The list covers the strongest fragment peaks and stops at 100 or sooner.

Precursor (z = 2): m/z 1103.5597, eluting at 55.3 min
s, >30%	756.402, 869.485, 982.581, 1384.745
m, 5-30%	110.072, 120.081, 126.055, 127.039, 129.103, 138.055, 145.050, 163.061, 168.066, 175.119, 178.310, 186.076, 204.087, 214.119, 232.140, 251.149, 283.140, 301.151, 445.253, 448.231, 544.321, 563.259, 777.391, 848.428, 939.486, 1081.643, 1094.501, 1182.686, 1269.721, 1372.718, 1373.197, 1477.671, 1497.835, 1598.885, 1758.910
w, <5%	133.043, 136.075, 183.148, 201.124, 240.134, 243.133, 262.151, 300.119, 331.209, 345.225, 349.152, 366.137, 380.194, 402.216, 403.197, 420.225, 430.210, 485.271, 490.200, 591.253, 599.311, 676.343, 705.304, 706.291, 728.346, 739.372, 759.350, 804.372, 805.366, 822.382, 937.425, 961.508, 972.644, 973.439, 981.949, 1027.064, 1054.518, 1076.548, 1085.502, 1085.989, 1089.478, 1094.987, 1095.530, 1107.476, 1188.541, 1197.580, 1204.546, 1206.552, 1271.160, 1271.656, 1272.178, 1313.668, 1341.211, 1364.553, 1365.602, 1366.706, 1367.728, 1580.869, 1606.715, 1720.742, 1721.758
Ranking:
#1 VNSFC[+57.0215]TIDSTVLLPDVNVGR (near certain, 99%)
Elemental formula: C95H156N26O32S; Theoretical neutral mass: 2205.1100 Da; Explained intensity: 50%; Bonds covered: 16 of 19
Peak assignments: 756.402 [y7], 1384.745 [y13], 869.485 [y8], 544.321 [y5], 1269.721 [y12], 1081.643 [y10], 1598.885 [y15], 1497.835 [y14], 1182.686 [y11], 1758.910 [y16], 175.119 [y1], 445.253 [y4], 301.151 [b3], 214.119 [b2], 232.140 [y2], 120.081 [imm(F)], 283.140 [b3-H2O], 1107.476 [b10-H2O], 739.372 [y7-NH3], 430.210 [b4-H2O], 1206.552 [b11-H2O], 490.200 [internal C[+57.0215]TID], 349.152 [internal NSF], 804.372 [b7-H2O], 133.043 [imm(C(cam))], 1367.728 [y13-NH3], 331.209 [y3], 201.124 [internal TV], 1580.869 [y15-H2O], 822.382 [b7]

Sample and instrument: Cleaved with trypsin. Spectra were recorded on Orbitrap Fusion Lumos using HCD fragmentation.